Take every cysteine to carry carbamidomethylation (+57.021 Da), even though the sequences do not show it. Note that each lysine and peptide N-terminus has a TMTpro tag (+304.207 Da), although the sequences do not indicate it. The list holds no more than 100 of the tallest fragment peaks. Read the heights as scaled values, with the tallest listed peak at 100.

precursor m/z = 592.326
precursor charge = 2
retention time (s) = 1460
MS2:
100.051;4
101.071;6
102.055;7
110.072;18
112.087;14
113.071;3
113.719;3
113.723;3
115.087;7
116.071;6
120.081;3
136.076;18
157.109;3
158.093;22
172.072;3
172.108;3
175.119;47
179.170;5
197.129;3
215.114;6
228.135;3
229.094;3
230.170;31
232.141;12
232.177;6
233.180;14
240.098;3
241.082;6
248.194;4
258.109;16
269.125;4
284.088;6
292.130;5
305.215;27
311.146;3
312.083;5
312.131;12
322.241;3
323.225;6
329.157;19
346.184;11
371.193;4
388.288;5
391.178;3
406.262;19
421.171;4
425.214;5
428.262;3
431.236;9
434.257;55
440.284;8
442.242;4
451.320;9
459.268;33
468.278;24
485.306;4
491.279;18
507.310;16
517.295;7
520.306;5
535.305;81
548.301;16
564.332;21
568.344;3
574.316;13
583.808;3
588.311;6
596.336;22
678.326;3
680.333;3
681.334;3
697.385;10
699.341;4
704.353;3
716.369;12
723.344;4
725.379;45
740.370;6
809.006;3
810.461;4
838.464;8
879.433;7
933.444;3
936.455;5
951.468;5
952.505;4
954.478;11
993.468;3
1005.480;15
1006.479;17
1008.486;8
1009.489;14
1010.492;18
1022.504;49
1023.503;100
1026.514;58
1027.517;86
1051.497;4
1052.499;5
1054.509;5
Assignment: YQEINGR, confident
Chemical formula: C45[13C]7H83N13[15N]2O16 | Monoisotopic mass: 1182.6318 Da | Bond coverage: 6 of 6 | Protein: Phospholipid-transporting ATPase IF (ATP11B, Q9Y2G3) | Residues: 429-435 | Protein's organism: Homo sapiens | Observed mass: 1182.637 Da
Explained peaks:
101.07: imm(Q)
102.06: imm(E)
112.09: imm(R-NH3)
136.08: imm(Y)
157.11: y1-H2O
158.09: y1-NH3
175.12: y1
215.11: y2-NH3
232.14: y2
305.22: intact tag
329.16: y3-NH3
346.18: y3
371.19: QEI internal
440.28: a1
442.24: y4-NH3
459.27: y4
468.28: b1
568.34: a2
583.81: parent-NH3(2+)
588.31: y5
596.34: b2
697.39: a3
699.34: y6-NH3
716.37: y6
725.38: b3
838.46: b4
952.51: b5

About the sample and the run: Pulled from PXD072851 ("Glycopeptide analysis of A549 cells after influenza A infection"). Experimental condition: organism: Homo sapiens; influenza A virus; strain: A549; material: cells; fraction: F14. The proteins underwent trypsin digestion. Fragmentation = HCD.